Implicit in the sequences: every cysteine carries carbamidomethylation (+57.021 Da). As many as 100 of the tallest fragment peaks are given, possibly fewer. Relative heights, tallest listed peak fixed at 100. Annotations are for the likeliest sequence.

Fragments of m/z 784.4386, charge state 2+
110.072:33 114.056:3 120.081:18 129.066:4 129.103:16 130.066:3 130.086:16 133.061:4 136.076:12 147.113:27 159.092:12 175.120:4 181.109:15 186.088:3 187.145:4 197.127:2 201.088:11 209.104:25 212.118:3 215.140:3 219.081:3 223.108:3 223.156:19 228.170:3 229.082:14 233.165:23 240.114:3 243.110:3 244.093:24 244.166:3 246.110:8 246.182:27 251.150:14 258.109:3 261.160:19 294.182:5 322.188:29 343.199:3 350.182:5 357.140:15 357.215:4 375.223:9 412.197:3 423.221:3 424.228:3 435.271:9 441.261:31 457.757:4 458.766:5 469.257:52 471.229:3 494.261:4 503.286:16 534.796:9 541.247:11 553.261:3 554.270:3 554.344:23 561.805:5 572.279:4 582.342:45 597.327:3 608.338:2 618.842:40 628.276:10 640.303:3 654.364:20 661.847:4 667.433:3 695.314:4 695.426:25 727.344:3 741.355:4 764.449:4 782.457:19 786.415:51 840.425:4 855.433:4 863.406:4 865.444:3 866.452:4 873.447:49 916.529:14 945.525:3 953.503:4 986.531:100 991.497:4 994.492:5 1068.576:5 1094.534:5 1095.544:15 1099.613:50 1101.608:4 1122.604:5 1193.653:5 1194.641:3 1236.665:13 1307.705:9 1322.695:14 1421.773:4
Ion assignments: 110.072 [imm H], 120.081 [imm F], 129.066 [internal GA], 129.103 [y(1)-H2O+], 130.086 [y(1)-NH3+], 147.113 [y(1)+], 159.092 [imm W], 181.109 [internal AH-CO], 201.088 [internal AE], 209.104 [internal AH], 223.156 [internal HI-CO], 228.170 [y(2)-H2O+], 233.165 [a(2)+], 246.182 [y(2)+], 251.150 [internal HI], 258.109 [internal GAE], 261.160 [b(2)+], 322.188 [internal LAH], 357.215 [y(3)-H2O+], 375.223 [y(3)+], 412.197 [internal PWGA], 435.271 [internal LAHI], 441.261 [a(4)+], 469.257 [b(4)+], 503.286 [y(5)+], 554.344 [a(5)+], 561.805 [b(10)++], 582.342 [b(5)+], 597.327 [b(11)++], 618.842 [y(11)++], 654.364 [y(12)++], 661.847 [b(12)++], 667.433 [a(6)+], 695.426 [b(6)+], 764.449 [b(7)-H2O+], 782.457 [b(7)+], 786.415 [y(7)+], 855.433 [y(8)-H2O+], 873.447 [y(8)+], 986.531 [y(9)+], 1099.613 [y(10)+], 1122.604 [b(10)+], 1193.653 [b(11)+], 1236.665 [y(11)+], 1307.705 [y(12)+], 1322.695 [b(12)+], 1421.773 [b(13)+]
Putative IDs: {"FLAHILSPWGAEVK": 0.99}
Calculated monoisotopic mass: 1566.8558 Da; Mass error: +4.3 ppm; Matched intensity: 77%; Bond coverage: 11 of 13; Protein: Poly [ADP-ribose] polymerase 1 (PARP1, P09874); Protein positions: 473-486; Taxon: Homo sapiens

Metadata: The sample analysed here came from Homo sapiens. The spectra were recorded with HCD fragmentation.